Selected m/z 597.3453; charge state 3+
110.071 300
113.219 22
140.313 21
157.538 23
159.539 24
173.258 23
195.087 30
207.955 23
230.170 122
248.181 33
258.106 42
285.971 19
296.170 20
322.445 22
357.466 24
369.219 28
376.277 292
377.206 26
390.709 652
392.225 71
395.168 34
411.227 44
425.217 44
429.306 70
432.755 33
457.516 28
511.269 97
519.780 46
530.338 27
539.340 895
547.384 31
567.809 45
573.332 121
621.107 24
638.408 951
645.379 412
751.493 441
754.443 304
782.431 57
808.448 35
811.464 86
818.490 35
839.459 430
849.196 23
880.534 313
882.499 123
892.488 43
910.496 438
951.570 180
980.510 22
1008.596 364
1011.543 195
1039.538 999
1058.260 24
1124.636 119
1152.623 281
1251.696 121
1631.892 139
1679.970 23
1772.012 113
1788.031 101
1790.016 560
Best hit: AK[TMT6plex]TDHGAEIVYK[TMT6plex]
Posterior probability: 0.99
Elemental formula: C75[13C]8H134N18[15N]2O23
Calculated monoisotopic mass: 1789.0140 Da
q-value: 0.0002
Protein's organism: Mus musculus
Order taken from the database: A1-K2, T3-D4
Ions assigned: {"110.07": "imm H", "195.09": "int(HG)", "230.17": "intact tag", "258.11": "int(GAE)", "376.28": "y1", "395.17": "int(HGAE)", "411.23": "b6-H2O(2+)", "429.31": "b2", "511.27": "b8-H2O(2+)", "539.34": "y2", "567.81": "b9-H2O(2+)", "573.33": "y8(2+)", "638.41": "y3", "645.38": "b4", "751.49": "y4", "754.44": "a5", "782.43": "b5", "811.46": "a6", "839.46": "b6", "880.53": "y5", "882.50": "a7", "892.49": "b7-H2O", "910.50": "b7", "951.57": "y6", "1008.60": "y7", "1011.54": "a8", "1039.54": "b8", "1124.64": "a9", "1152.62": "b9", "1251.70": "b10", "1790.02": "parent"}

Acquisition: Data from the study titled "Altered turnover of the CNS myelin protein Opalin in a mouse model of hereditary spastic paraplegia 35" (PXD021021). Organism of origin: Mus musculus. Sample conditions: material: brain myelin; mixed conditions: wild type and FA2H knockout at 6, 13 and 17 months. Digestion enzyme: trypsin. The mass spectrometer was LTQ Orbitrap Velos. Peaks come from MaxQuant's processed lists, in which most multiply charged fragments are given as 1+.